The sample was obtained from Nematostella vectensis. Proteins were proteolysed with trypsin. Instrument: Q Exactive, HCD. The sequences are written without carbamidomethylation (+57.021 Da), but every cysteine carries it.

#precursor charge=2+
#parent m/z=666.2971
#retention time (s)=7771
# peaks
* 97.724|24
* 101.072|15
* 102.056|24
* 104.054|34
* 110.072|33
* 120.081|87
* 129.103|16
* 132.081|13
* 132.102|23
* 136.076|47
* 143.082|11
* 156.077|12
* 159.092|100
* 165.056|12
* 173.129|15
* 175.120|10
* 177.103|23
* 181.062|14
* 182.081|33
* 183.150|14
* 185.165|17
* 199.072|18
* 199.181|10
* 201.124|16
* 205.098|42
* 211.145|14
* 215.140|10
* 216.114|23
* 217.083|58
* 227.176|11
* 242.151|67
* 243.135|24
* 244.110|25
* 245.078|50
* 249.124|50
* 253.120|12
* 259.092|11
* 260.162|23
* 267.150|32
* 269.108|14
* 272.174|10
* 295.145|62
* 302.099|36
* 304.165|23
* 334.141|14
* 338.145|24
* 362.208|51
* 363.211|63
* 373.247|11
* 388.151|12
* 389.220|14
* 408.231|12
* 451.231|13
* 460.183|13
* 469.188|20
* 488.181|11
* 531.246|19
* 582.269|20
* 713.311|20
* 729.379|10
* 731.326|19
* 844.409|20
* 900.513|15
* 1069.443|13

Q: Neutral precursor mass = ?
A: (m/z − 1.00728) × 2 = 1330.580 Da.

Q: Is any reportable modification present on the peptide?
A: Nope.

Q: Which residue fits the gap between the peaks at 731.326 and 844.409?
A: A residue mass of 113.084, that of leucine or isoleucine (L/I), matches the observed gap of 113.083.

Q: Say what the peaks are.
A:
132.10 y1 +I
531.25 y4 +HMM
731.33 y6 +AE
844.41 y7 +L
245.08 b2 +DE
302.10 b3 +G
488.18 b4 +W
1069.44 b9
713.31 y6-H2O
217.08 a2
460.18 a4
338.15 int(AEH)
451.23 int(LAEH)
469.19 int(AEHM)
102.06 imm. E
104.05 imm. M
110.07 imm. H
159.09 imm. W

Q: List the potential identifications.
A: DEGWLAEHMMI
Confidence: 99%

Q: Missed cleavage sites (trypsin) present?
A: No missed cleavages.

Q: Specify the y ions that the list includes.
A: y1, y4, y6 and y7.